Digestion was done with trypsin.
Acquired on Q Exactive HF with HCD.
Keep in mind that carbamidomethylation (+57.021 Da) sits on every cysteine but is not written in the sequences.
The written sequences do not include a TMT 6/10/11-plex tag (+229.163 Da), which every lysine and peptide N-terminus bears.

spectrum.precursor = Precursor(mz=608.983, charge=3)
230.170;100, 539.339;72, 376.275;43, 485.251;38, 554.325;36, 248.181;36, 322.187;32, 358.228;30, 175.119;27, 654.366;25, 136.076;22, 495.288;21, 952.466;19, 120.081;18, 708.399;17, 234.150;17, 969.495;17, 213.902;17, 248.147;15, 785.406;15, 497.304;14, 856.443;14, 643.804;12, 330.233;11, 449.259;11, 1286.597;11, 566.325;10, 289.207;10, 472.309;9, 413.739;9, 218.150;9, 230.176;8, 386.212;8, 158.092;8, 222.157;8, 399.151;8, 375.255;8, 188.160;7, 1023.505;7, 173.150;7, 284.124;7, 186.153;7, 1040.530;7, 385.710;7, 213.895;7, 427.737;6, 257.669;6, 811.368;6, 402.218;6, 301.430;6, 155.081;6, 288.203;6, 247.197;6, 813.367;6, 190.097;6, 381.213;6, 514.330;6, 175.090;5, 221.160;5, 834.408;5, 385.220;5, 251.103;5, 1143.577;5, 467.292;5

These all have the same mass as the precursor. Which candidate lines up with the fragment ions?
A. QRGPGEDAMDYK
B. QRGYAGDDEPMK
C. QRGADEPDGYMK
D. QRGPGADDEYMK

Option: A; peptide: QRGPGEDAMDYK. Ion types: b and y; matched: 14 for A, 4 for B, 4 for C and 4 for D.

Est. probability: 99%
Peak labels: 136.076 imm Y; 155.081 int. GP; 230.170 tag ion; 257.669 b2(2+); 284.124 int. PGE; 330.233 a1; 358.228 b1; 376.275 y1; 399.151 int. PGED; 427.737 b6(2+); 485.251 b7(2+); 497.304 b2-NH3; 514.330 b2; 539.339 y2; 554.325 b3-NH3; 643.804 b10(2+); 654.366 y3; 708.399 b5-NH3; 785.406 y4; 856.443 y5; 952.466 b7-NH3; 969.495 b7; 1023.505 b8-NH3; 1040.530 b8; 1286.597 b10